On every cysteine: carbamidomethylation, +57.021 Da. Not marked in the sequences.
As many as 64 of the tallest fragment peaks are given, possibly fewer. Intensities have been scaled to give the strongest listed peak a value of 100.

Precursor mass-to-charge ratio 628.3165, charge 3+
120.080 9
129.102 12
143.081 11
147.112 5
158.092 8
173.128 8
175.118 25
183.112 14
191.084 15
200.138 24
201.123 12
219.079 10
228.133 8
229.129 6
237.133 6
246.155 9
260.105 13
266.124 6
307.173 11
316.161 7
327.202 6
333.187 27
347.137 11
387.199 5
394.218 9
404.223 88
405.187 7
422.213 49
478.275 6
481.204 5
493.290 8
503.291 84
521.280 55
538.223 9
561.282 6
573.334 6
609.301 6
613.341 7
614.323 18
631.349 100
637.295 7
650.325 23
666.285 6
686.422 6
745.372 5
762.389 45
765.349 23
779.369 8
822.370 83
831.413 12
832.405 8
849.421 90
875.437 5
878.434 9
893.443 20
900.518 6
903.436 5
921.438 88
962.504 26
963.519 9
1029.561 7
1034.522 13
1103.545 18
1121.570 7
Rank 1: (+43.01)-LQHVEDGVLSMQVASAR
How sure: near certain
Chemical formula: C78H131N25O27S
Calculated monoisotopic mass: 1881.9367 Da
Mass error: -4.8 ppm
Backbone bonds with an ion: 14 of 16
From protein: Cytoskeleton-associated protein 4 (CKAP4, Q07065)
Protein's organism: Homo sapiens
What each peak is: y6 631.349, y8 849.421, b8 921.438, y4 404.223, y5 503.291, b7 822.370, b4 521.280, b3 422.213, y7 762.389, y3 333.187, y9 962.504, y1 175.118, int QV-CO 200.138, b5 650.325, b6 765.349, a8 893.443, y6-NH3 614.323, b10-H2O 1103.545, int SM-CO 191.084, int LS-H2O 183.112, int MQ 260.105, b9 1034.522, int LS 201.123, y8-H2O 831.413, a1 129.102, int SMQ 347.137, y6-H2O(2+) 307.173, int SM 219.079, a3 394.218, y2 246.155, y1-NH3 158.092, int QV 228.133, int LS-CO 173.128, a4 493.290, y6-H2O 613.341, y3-NH3 316.161, b3-NH3 405.187, int QH 266.124, int HV 237.133, y2-NH3 229.129, b10(2+) 561.282, y4-NH3 387.199, b8-H2O 903.436, int HVED 481.204

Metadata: The sample was sourced from Homo sapiens. Sample conditions: clinical group: histologically normal; time: adult; material: monocytes; extract: basic reversed-phase peptide fractionation; method: basic reversed-phase fractionation, LTQ Orbitrap Elite; fraction: 13. enzyme=trypsin. The peptide ions were fragmented by HCD.